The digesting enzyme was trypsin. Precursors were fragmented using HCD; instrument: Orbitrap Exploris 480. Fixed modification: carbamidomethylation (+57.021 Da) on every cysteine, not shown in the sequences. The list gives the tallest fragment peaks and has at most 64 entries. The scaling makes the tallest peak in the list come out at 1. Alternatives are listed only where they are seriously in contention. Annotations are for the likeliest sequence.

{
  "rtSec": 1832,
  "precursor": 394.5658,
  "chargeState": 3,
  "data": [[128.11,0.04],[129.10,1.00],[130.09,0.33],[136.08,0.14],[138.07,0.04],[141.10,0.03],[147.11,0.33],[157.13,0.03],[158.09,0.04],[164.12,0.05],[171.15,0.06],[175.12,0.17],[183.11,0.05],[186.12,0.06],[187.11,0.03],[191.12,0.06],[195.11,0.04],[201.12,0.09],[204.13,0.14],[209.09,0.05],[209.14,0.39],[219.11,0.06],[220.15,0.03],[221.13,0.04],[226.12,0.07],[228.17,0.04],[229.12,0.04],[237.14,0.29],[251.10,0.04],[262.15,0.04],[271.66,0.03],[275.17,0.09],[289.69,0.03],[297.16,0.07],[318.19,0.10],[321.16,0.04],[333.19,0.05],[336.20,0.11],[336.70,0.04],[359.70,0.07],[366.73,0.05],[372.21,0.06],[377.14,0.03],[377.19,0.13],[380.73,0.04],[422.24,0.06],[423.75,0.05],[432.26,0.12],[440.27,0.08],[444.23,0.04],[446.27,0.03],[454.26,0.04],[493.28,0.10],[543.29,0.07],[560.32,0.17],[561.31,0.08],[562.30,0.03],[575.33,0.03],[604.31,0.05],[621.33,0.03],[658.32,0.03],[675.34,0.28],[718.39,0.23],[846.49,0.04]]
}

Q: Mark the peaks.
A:
y1	147.11
y2	204.13
y3	275.17
y4	422.24
y5	493.28
y6	621.33
y7	718.39
y7++	359.70
y8	846.49
y8++	423.75
b2	237.14
b3	336.20
b7++	380.73
b8++	454.26
y1-H2O	129.10
y1-NH3	130.09
y2-H2O	186.12
y2-NH3	187.11
y6-NH3	604.31
b3-H2O	318.19
b6-NH3++	336.70
b7-NH3++	372.21
a2	209.14
internal AF-CO	191.12
internal AF	219.11
internal PQ	226.12
internal VK	228.17
internal PQA	297.16
internal PQAF	444.23

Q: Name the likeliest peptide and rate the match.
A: HVVKPQAFAGK (confidence 0.99)